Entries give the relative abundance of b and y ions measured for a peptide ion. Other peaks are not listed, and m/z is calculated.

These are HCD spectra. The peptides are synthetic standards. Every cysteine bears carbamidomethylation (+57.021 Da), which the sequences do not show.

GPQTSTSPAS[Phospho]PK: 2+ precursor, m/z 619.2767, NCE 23
147.113 3 y1
155.081 12 b2
244.166 15 y2
283.140 23 b3
384.188 41 b4
411.164 5 y3
471.220 29 b5
542.240 23 y10(2+)
572.267 18 b6
579.254 37 y5
590.766 19 y11(2+)
659.299 11 b7
666.286 45 y6
767.333 71 y7
854.366 81 y8
955.413 100 y9
1083.472 9 y10

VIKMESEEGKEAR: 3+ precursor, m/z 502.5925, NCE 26
175.119 22 y1
213.160 20 b2
246.156 45 y2
280.661 33 y5(2+)
341.255 16 b3
345.182 37 y6(2+)
375.199 35 y3
453.220 38 y8(2+)
517.741 41 y9(2+)
560.315 49 y5
583.261 100 y10(2+)
601.338 18 b5
630.811 27 b11(2+)
817.412 20 b7
818.400 28 y7
905.432 42 y8
946.455 12 b8
1034.475 40 y9
1165.515 16 y10

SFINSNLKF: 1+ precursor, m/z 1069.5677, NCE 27
235.108 21 b2
294.181 22 y2
348.192 18 b3
407.265 8 y3
462.235 25 b4
521.308 25 y4
549.267 18 b5
608.340 36 y5
663.310 38 b6
722.383 43 y6
776.394 100 b7
835.467 13 y7
904.489 9 b8

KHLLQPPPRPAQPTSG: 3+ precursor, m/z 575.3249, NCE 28
163.071 23 y2
264.119 2 y3
266.161 4 b2
310.698 2 b5(2+)
359.224 4 b6(2+)
361.172 17 y4
379.245 3 b3
407.750 2 b7(2+)
492.329 2 b4
534.327 1 b9(2+)
552.793 5 y11(2+)
618.372 11 b11(2+)
620.388 13 b5
682.401 100 b12(2+)
781.452 22 b14(2+)

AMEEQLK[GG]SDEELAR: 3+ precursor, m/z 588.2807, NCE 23
175.119 4 y1
203.085 24 b2
246.156 5 y2
332.127 8 b3
359.240 7 y3
410.196 6 y7(2+)
461.170 4 b4
472.729 7 b7(2+)
488.283 10 y4
516.245 2 b8(2+)
531.265 26 y8(2+)
573.758 2 b9(2+)
589.229 6 b5
617.325 12 y5
651.836 8 y10(2+)
702.313 12 b6
716.357 23 y11(2+)
732.352 15 y6
780.879 100 y12(2+)
819.384 46 y7
846.399 12 y13(2+)
944.451 5 b7
1061.522 7 y8
1174.606 2 y9

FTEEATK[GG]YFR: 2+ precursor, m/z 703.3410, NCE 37
175.119 35 y1
249.123 23 b2
322.187 26 y2
378.166 4 b3
414.722 4 y5(2+)
450.240 2 y6(2+)
485.251 43 y3
727.389 34 y4
828.436 70 y5
899.473 100 y6
1028.516 85 y7
1157.559 90 y8
1258.606 25 y9

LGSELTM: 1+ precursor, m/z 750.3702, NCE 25
150.058 3 y1
171.113 2 b2
251.106 6 y2
258.145 3 b3
364.190 10 y3
387.187 60 b4
493.233 4 y4
500.271 100 b5
580.265 7 y5
601.319 66 b6
637.286 3 y6